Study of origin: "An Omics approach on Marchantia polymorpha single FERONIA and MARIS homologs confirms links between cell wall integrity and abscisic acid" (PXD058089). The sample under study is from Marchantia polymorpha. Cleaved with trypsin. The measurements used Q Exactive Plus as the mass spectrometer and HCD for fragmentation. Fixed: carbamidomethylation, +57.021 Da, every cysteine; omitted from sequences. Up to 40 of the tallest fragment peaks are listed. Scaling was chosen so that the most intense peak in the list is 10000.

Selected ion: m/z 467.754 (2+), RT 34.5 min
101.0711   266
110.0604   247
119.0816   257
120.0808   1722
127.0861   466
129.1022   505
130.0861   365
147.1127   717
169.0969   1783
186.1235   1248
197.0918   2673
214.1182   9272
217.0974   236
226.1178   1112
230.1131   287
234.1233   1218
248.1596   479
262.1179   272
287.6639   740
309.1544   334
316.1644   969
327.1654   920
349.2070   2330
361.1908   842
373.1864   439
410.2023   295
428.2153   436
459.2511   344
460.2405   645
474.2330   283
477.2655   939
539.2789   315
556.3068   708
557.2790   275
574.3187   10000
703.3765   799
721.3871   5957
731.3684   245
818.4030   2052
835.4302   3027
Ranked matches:
1. VNFPQTTK - 99%
Elemental formula: C42H67N11O13
Calculated mass: 933.4920 Da
Cleavages seen: 7 of 7
Protein: RRM domain-containing protein (AXG93_3102s1600, A0A176W9H5)
Residues: 169-176
Order not shown by the fragments: none
Peak annotations: 147.1127 = y1, 248.1596 = y2, 349.2070 = y3, 477.2655 = y4, 574.3187 = y5, 287.6639 = y5++, 721.3871 = y6, 835.4302 = y7, 214.1182 = b2, 361.1908 = b3, 129.1022 = y1-H2O, 130.0861 = y1-NH3, 459.2511 = y4-H2O, 460.2405 = y4-NH3, 556.3068 = y5-H2O, 703.3765 = y6-H2O, 818.4030 = y7-NH3, 197.0918 = b2-NH3, 186.1235 = a2, 226.1178 = PQ internal, 230.1131 = QT internal, 234.1233 = NF-CO internal, 262.1179 = NF internal, 309.1544 = PQT-H2O internal, 327.1654 = PQT internal, 373.1864 = FPQ internal, 428.2153 = PQTT internal, 474.2330 = FPQT internal, 101.0711 = imm Q, 120.0808 = imm F